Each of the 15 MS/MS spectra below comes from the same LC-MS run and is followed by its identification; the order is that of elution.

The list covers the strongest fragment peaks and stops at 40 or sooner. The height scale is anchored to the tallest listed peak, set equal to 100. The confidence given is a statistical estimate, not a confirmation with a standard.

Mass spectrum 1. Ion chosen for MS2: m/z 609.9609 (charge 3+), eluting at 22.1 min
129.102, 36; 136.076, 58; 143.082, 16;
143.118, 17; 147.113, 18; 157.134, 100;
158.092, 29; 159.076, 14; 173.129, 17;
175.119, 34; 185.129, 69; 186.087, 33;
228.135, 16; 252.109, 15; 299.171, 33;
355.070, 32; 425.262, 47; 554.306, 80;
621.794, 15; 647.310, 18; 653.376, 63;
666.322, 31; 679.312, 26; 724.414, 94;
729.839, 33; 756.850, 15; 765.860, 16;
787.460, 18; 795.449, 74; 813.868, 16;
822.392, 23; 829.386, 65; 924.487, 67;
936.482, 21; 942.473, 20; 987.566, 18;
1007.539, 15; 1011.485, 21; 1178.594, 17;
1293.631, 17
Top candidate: ALNATDGNM[Oxidation]EAAVEHLR
Probability correct: 0.99
Neutral mass: 1826.861 Da
Labelled peaks:
y1 +R: 175.119
y3 +HL: 425.262
y4 +E: 554.306
y5 +V: 653.376
y6 +A: 724.414
y7 +A: 795.449
y8 +E: 924.487
y11 2+ +GNM[Oxidation]: 621.794
y12 2+ +D: 679.312
y13 2+ +T: 729.839
b2 +AL: 185.129
b3 +N: 299.171
y1-NH3: 158.092
y11-CH4SO: 1178.594
y12-CH4SO 2+: 647.310
y14-NH3 2+: 756.850
y15-NH3 2+: 813.868
a2: 157.134
int. AA: 143.082
int. NA: 186.087
int. LN: 228.135

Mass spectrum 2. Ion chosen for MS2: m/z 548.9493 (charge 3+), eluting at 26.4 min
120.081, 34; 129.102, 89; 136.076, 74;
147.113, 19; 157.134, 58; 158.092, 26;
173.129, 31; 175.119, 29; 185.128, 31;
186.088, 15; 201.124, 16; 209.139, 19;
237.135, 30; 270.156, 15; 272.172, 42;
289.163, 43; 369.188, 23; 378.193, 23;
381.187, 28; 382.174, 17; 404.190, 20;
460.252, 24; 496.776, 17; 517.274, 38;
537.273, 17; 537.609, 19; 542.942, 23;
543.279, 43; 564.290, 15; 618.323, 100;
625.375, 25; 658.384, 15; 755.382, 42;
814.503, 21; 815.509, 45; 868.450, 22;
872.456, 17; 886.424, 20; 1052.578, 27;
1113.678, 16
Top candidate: QGKGFGIAMHTLDGGR
Probability correct: 0.99
Neutral mass: 1643.826 Da
Labelled peaks:
y1 +R: 175.119
y3 +GG: 289.163
y4 +D: 404.190
y5 +L: 517.274
y6 +T: 618.323
y7 +H: 755.382
y7 2+: 378.193
y8 +M: 886.424
y11 2+ +GIA: 564.290
b2 +QG: 186.088
y7-H2O 2+: 369.188
a2: 158.092
p-H2O 3+: 542.942
p-NH3 3+: 543.279
int. IA-CO: 157.134
int. IA: 185.128
imm(F): 120.081

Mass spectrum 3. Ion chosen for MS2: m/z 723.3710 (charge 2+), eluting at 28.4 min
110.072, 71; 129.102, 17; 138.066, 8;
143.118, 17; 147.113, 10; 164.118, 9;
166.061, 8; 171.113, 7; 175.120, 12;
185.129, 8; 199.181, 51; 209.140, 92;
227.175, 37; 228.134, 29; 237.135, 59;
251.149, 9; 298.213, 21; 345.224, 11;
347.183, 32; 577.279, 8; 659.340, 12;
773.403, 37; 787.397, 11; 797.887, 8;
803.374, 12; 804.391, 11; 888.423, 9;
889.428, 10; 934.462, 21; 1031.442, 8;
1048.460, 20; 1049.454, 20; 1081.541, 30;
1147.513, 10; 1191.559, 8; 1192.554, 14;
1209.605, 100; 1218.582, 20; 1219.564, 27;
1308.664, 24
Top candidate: HVQFFQNAEGLR
Probability correct: 0.99
Neutral mass: 1444.727 Da
Labelled peaks:
y1 +R: 175.120
y3 +GL: 345.224
y8: 934.462
y9 +F: 1081.541
y10 +Q: 1209.605
y11 +V: 1308.664
b2 +HV: 237.135
b5 +QFF: 659.340
b6 +Q: 787.397
y10-NH3: 1192.554
b3-H2O: 347.183
a2: 209.140
int. GL-CO: 143.118
int. GL: 171.113
int. VQ: 228.134
imm(H): 110.072

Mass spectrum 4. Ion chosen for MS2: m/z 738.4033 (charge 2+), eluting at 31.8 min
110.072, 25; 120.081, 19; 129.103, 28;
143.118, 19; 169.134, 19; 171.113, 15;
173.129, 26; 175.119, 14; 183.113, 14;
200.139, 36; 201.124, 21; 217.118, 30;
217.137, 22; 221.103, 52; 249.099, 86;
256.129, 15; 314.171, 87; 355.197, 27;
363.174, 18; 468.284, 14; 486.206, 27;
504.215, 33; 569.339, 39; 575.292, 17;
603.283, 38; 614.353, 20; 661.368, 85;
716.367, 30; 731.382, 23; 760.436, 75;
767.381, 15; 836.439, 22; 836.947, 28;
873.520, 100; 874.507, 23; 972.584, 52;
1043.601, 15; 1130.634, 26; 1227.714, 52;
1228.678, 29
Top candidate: [Gln->pyro-Glu]-QHPSAVLVGATTVGR
Probability correct: 0.99
Neutral mass: 1474.792 Da
Labelled peaks:
y1 +R: 175.119
y7: 661.368
y8 +V: 760.436
y9 +L: 873.520
y10 +V: 972.584
y11 +A: 1043.601
y12 +S: 1130.634
y13 +P: 1227.714
y13 2+: 614.353
b2 +[Gln->pyro-Glu]-QH: 249.099
b5 +PSA: 504.215
b6 +V: 603.283
b7 +L: 716.367
b5-H2O: 486.206
a2: 221.103
a6: 575.292
int. AV-CO: 143.118
int. AV: 171.113
int. TV-CO: 173.129
int. TV-H2O: 183.113
int. TV: 201.124
int. PSA: 256.129
int. PSAV: 355.197
int. PSAVL: 468.284
imm(H): 110.072

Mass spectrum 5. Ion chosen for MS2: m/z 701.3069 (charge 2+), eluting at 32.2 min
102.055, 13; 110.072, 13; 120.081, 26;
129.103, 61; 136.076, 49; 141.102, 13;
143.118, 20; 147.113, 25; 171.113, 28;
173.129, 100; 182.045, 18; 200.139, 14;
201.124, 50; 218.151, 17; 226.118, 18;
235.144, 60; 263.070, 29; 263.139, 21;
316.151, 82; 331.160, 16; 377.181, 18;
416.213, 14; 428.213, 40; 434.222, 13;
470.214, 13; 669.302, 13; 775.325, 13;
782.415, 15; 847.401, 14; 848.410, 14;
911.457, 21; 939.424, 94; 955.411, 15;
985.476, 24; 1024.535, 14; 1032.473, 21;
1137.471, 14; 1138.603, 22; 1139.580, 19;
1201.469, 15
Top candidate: SLDM[Oxidation]PTC[Carbamidomethyl]FSEAK
Probability correct: 0.99
Neutral mass: 1400.599 Da
Labelled peaks:
y1 +K: 147.113
y2 +A: 218.151
y4 +SE: 434.222
y8: 939.424
y8 2+: 470.214
y10 +DM[Oxidation]: 1201.469
b2 +SL: 201.124
b3 +D: 316.151
y1-H2O: 129.103
y2-H2O: 200.139
y4-H2O: 416.213
a2: 173.129
p-CH4SO 2+: 669.302
int. DM[Oxidation]: 263.070
imm(E): 102.055
imm(F): 120.081

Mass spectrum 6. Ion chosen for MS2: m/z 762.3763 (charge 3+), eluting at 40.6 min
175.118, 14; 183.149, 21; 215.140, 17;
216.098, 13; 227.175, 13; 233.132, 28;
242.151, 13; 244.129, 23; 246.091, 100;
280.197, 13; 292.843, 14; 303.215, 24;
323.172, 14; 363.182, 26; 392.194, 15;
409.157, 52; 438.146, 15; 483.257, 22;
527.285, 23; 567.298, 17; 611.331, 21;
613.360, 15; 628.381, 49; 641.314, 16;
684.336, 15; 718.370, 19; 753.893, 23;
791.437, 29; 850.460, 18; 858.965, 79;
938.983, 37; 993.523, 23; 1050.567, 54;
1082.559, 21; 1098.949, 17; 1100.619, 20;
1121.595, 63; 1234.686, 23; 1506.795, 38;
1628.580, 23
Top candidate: MNYC[Carbamidomethyl]PLGSGALAGTTYPLDRK
Probability correct: 0.99
Neutral mass: 2284.107 Da
Labelled peaks:
y2 +RK: 303.215
y5 +PLD: 628.381
y6 +Y: 791.437
y8 +TT: 993.523
y9 +G: 1050.567
y10 +A: 1121.595
y11 +L: 1234.686
y15: 1506.795
y15 2+: 753.893
y17 2+ +PL: 858.965
y18 2+ +C[Carbamidomethyl]: 938.983
b2 +MN: 246.091
b3 +Y: 409.157
y17-NH3 2+: 850.460
int. SGA: 216.098
int. GAL: 242.151
int. NYC[Carbamidomethyl]: 438.146
int. PLGSGA: 483.257

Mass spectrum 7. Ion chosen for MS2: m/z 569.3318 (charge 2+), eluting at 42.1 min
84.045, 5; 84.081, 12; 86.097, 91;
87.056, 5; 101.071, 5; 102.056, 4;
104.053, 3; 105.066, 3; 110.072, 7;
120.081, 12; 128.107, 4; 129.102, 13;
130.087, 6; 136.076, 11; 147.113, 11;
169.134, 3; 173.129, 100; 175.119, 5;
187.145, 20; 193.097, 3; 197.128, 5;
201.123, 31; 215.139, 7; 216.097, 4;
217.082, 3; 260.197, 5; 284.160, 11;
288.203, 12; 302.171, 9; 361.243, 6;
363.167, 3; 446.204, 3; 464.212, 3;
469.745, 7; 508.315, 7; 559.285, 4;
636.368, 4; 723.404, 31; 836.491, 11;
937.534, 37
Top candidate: SITLSQFTLK
Probability correct: 0.99
Neutral mass: 1136.649 Da
Labelled peaks:
y1 +K: 147.113
y2 +L: 260.197
y3 +T: 361.243
y4 +F: 508.315
y5 +Q: 636.368
y6 +S: 723.404
y7 +L: 836.491
y8 +T: 937.534
b2 +SI: 201.123
b3 +T: 302.171
y1-H2O: 129.102
y1-NH3: 130.087
b3-H2O: 284.160
a2: 173.129
int. IT-CO: 187.145
int. IT-H2O: 197.128
int. IT: 215.139
int. SQ: 216.097
int. SQF: 363.167
int. SQFT: 464.212
imm(Q-NH3): 84.045
imm(K-NH3): 84.081
imm(L/I): 86.097
imm(Q): 101.071
imm(F): 120.081

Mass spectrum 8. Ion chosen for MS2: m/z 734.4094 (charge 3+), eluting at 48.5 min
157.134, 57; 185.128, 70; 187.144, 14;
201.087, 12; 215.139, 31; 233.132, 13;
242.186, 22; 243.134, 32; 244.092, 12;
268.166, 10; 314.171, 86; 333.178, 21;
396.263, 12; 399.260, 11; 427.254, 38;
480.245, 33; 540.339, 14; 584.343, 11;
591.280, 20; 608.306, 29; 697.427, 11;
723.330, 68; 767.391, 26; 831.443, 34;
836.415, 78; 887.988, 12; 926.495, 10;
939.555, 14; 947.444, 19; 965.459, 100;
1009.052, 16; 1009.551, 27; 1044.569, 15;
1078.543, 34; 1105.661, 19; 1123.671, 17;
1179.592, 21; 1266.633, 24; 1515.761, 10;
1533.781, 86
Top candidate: LAEIIKPGISTLEIDQFGEK
Probability correct: 0.99
Neutral mass: 2200.206 Da
Labelled peaks:
y3 +GEK: 333.178
y4 +F: 480.245
y5 +Q: 608.306
y6 +D: 723.330
y7 +I: 836.415
y8 +E: 965.459
y9 +L: 1078.543
y10 +T: 1179.592
y11 +S: 1266.633
y14 +PGI: 1533.781
y14 2+: 767.391
y15 2+ +K: 831.443
y16 2+ +I: 887.988
y18 2+ +EI: 1009.052
y19 2+ +A: 1044.569
b2 +LA: 185.128
b3 +E: 314.171
b4 +I: 427.254
b5 +I: 540.339
b11: 1123.671
y5-NH3: 591.280
y8-H2O: 947.444
y14-H2O: 1515.761
b11-H2O: 1105.661
a2: 157.134
a4: 399.260
int. TL-CO: 187.144
int. AE: 201.087
int. TL: 215.139
int. IK: 242.186
int. EI: 243.134
int. DQ: 244.092
int. PGI: 268.166
int. IKPG: 396.263
y18 2+ iso1: 1009.551

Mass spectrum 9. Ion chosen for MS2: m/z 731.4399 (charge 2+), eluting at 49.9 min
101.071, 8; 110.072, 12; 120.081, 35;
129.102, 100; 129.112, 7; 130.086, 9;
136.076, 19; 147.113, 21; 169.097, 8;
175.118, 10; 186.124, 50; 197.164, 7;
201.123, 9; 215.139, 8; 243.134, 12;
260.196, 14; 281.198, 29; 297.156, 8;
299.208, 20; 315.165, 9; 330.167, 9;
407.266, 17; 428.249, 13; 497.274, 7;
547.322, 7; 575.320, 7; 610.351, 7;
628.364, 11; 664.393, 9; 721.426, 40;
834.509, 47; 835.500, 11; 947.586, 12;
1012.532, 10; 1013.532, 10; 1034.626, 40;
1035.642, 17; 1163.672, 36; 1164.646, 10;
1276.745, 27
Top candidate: GKLESILGGSIFLK
Probability correct: 0.99
Neutral mass: 1460.865 Da
Labelled peaks:
y1 +K: 147.113
y2 +L: 260.196
y3 +F: 407.266
y6 +GSI: 664.393
y7 +G: 721.426
y8 +L: 834.509
y9 +I: 947.586
y10 +S: 1034.626
y11 +E: 1163.672
y12 +L: 1276.745
b2 +GK: 186.124
b3 +L: 299.208
b4 +E: 428.249
b6 +SI: 628.364
y1-H2O: 129.102
y1-NH3: 130.086
b2-NH3: 169.097
b3-H2O: 281.198
b5-H2O: 497.274
b6-H2O: 610.351
int. SI: 201.123
int. LE-CO: 215.139
int. LE: 243.134
int. LGGS: 315.165
int. LES: 330.167
imm(F): 120.081

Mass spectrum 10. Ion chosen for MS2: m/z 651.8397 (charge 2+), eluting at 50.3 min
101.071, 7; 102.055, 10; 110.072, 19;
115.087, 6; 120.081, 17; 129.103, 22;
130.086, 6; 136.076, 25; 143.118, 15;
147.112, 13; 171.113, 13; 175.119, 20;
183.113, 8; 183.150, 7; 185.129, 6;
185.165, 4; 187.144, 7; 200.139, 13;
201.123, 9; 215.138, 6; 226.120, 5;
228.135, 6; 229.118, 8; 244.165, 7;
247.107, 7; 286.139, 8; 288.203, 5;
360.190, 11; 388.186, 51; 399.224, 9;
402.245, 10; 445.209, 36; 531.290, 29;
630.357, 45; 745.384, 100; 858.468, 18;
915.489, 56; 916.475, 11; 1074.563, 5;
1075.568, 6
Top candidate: [Gln->pyro-Glu]-QYLGLDVENIR
Probability correct: 0.99
Neutral mass: 1301.665 Da
Labelled peaks:
y1 +R: 175.119
y2 +I: 288.203
y3 +N: 402.245
y4 +E: 531.290
y5 +V: 630.357
y6 +D: 745.384
y7 +L: 858.468
y8 +G: 915.489
b3 +[Gln->pyro-Glu]-QYL: 388.186
b4 +G: 445.209
a2: 247.107
a3: 360.190
int. LG-CO: 143.118
int. LG: 171.113
int. NI-CO: 200.139
int. LD-CO: 201.123
int. NI: 228.135
int. LD: 229.118
int. GLD: 286.139
int. LGLD: 399.224
imm(Q): 101.071
imm(E): 102.055
imm(Y): 136.076

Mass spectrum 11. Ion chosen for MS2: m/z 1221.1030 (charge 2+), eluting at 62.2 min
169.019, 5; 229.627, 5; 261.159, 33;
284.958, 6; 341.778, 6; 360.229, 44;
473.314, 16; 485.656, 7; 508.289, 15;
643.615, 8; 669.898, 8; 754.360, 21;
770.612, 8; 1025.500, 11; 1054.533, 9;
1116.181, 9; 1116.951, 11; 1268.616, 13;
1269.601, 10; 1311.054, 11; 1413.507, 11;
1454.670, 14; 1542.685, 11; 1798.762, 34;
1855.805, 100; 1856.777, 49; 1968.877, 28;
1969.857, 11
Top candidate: FIVIIGPC[Carbamidomethyl]SADNETAVMDYLGR
Probability correct: 0.90
Neutral mass: 2440.191 Da
Labelled peaks:
y4: 508.289
y6 +MD: 754.360
y9 +TAV: 1025.500
y11 +NE: 1268.616
y13 +AD: 1454.670
y16 +PC[Carbamidomethyl]S: 1798.762
y17 +G: 1855.805
y18 +I: 1968.877
b2 +FI: 261.159
b3 +V: 360.229
b4 +I: 473.314

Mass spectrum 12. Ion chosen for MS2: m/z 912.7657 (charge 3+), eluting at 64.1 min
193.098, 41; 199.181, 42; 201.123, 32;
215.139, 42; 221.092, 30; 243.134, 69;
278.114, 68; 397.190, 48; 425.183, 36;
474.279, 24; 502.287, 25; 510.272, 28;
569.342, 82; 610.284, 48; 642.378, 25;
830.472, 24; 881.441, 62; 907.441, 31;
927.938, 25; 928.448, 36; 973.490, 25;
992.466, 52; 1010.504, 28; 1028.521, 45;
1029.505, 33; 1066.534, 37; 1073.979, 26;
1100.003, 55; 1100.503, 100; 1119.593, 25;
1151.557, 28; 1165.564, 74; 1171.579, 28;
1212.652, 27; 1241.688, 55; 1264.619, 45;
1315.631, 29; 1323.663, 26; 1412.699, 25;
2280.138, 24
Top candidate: GYGFISQEGGDDVFVHFSAISGDGFK
Probability correct: 0.90
Neutral mass: 2735.275 Da
Labelled peaks:
y6: 610.284
y9 +SAI: 881.441
y11 +HF: 1165.564
y12 +V: 1264.619
y18 2+: 927.938
y19 2+ +E: 992.466
y21 2+ +SQ: 1100.003
b2 +GY: 221.092
b3 +G: 278.114
b4 +F: 425.183
y10-H2O: 1010.504
a2: 193.098
a4: 397.190
y18 2+ iso1: 928.448
y21 2+ iso1: 1100.503

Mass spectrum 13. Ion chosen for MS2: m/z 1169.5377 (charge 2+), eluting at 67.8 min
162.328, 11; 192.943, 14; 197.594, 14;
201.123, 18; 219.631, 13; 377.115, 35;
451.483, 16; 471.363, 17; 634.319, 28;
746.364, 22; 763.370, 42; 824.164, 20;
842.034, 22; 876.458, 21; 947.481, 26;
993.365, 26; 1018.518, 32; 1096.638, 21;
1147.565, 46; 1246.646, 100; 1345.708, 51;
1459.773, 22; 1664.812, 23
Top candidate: DIC[Carbamidomethyl]TDC[Carbamidomethyl]DLVVEAAIENMEIK
Probability correct: 0.90
Neutral mass: 2337.061 Da
Labelled peaks:
y5: 634.319
y6 +E: 763.370
y7 +I: 876.458
y8 +A: 947.481
y9 +A: 1018.518
y10 +E: 1147.565
y11 +V: 1246.646
y12 +V: 1345.708
b8: 993.365
a2: 201.123
int. C[Carbamidomethyl]TD: 377.115

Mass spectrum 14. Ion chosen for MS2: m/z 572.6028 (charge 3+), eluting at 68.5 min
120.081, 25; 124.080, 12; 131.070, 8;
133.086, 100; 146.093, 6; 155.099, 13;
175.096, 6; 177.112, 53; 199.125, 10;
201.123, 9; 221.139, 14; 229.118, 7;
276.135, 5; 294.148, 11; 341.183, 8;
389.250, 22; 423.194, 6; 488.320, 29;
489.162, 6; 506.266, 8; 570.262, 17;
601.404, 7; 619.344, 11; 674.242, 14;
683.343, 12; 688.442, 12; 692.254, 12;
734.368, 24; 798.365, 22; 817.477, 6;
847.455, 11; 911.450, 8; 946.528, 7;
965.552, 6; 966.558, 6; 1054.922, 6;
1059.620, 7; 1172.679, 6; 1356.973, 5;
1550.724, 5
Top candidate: EDDFQGIIDLFEM[Oxidation]K
Probability correct: 0.99
Neutral mass: 1714.787 Da
Labelled peaks:
y2 +M[Oxidation]K: 294.148
y3 +E: 423.194
y4 +F: 570.262
y5 +L: 683.343
y6 +D: 798.365
y7 +I: 911.450
b6: 692.254
y2-H2O: 276.135
y5-CH4SO: 619.344
y6-CH4SO: 734.368
y7-CH4SO: 847.455
b4-H2O: 489.162
b6-H2O: 674.242
imm(F): 120.081

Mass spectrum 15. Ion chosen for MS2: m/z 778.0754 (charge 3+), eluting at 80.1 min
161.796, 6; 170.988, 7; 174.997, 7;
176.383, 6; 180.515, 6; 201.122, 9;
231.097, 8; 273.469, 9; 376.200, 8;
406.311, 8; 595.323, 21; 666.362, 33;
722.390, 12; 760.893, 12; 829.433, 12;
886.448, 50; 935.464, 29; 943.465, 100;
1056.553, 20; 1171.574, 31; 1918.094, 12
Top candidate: FFALEAAGGALLDIGGYATTFAR
Probability correct: 0.90
Neutral mass: 2331.204 Da
Labelled peaks:
y5: 595.323
y6 +A: 666.362
y7 +Y: 829.433
y8 +G: 886.448
y9 +G: 943.465
y10 +I: 1056.553
y11 +D: 1171.574
b10: 935.464
y3-NH3: 376.200

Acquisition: The study's record names Anaerostipes caccae and Pseudoramibacter alactolyticus. Conditions of this sample: material: cells; time: mid-exponential phase. Protease for the digest: trypsin. Acquisition: HCD on Q Exactive.